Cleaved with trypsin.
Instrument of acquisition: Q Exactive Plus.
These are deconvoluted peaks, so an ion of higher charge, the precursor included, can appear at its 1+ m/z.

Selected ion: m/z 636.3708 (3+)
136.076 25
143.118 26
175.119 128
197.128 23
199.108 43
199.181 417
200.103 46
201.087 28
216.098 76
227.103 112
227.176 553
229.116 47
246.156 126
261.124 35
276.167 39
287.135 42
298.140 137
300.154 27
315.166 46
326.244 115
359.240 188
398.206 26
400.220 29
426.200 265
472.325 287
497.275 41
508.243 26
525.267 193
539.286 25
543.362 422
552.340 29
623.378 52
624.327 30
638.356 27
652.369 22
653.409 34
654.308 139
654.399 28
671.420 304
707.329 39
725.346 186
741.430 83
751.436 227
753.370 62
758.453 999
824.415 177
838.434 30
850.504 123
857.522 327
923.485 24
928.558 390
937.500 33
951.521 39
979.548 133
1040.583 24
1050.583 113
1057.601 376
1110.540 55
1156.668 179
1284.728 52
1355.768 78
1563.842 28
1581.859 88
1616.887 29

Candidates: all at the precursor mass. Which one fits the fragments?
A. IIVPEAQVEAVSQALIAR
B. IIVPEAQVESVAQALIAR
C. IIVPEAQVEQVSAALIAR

The answer is A.

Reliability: 99%
Marked peaks: 175.119: y1, 246.156: y2, 359.240: y3, 472.325: y4, 543.362: y5, 671.420: y6, 758.453: y7, 857.522: y8, 928.558: y9, 1057.601: y10, 1156.668: y11, 1284.728: y12, 1355.768: y13, 1581.859: y15, 227.176: b2, 326.244: b3, 552.340: b5, 623.378: b6, 751.436: b7, 850.504: b8, 979.548: b9, 1050.583: b10, 654.399: y6-NH3, 741.430: y7-NH3, 1040.583: y10-NH3, 1563.842: y15-H2O, 199.181: a2, 197.128: internal VP, 199.108: internal PE-CO, 200.103: internal AQ, 201.087: internal EA, 216.098: internal SQ, 227.103: internal PE, 229.116: internal VE, 287.135: internal SQA, 298.140: internal PEA, 300.154: internal VEA, 315.166: internal VSQ, 400.220: internal SQAL, 426.200: internal PEAQ, 525.267: internal PEAQV, 654.308: internal PEAQVE